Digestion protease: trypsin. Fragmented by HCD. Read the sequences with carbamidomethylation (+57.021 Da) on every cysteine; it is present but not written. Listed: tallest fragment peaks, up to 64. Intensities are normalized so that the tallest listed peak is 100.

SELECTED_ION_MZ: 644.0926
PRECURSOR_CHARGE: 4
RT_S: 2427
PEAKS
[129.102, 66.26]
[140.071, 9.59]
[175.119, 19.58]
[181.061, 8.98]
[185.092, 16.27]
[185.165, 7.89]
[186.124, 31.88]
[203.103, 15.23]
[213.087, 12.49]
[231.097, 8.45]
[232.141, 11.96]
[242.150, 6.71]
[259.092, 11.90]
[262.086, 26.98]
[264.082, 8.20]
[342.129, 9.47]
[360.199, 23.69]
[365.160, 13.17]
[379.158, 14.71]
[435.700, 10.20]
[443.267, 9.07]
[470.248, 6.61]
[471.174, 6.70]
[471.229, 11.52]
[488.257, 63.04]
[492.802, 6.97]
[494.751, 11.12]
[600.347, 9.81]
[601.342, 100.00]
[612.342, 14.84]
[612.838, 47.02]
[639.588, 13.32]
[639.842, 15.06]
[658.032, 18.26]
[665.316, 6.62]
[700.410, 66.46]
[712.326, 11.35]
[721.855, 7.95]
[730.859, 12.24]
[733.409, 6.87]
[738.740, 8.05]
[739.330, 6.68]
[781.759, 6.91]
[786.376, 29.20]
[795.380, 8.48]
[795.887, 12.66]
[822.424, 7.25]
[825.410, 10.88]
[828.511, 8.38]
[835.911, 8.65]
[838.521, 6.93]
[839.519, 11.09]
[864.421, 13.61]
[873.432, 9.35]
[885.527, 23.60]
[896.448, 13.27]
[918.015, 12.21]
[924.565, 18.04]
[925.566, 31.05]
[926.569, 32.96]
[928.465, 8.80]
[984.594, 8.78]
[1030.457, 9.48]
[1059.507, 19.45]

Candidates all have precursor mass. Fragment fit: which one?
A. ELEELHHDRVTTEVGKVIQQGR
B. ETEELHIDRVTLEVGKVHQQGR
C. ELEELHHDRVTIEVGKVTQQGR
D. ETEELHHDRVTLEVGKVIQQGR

Result: D, ETEELHHDRVTLEVGKVIQQGR.

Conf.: 99%
Ion assignments: 175.119: y1, 186.124: int(GK), 203.103: a2, 213.087: b2-H2O, 231.097: b2, 232.141: y2, 242.150: int(IQ), 259.092: int(EE), 342.129: b3-H2O, 360.199: y3, 443.267: y8++, 470.248: y4-H2O, 471.174: b4-H2O, 471.229: y4-NH3, 488.257: y4, 492.802: y9++, 601.342: y5, 612.342: y16+++, 639.588: parent-H2O++++, 639.842: parent-H2O++++ iso1, 658.032: y17+++, 665.316: b11-H2O++, 700.410: y6, 721.855: b12-H2O++, 730.859: b12++, 738.740: y19+++, 739.330: b6, 781.759: y20+++, 786.376: b13-H2O++, 795.380: b13++, 795.887: b13++ iso1, 828.511: y7, 835.911: b14-H2O++, 864.421: b15-H2O++, 873.432: b15++, 885.527: y8, 918.015: y16++, 928.465: b16-H2O++, 984.594: y9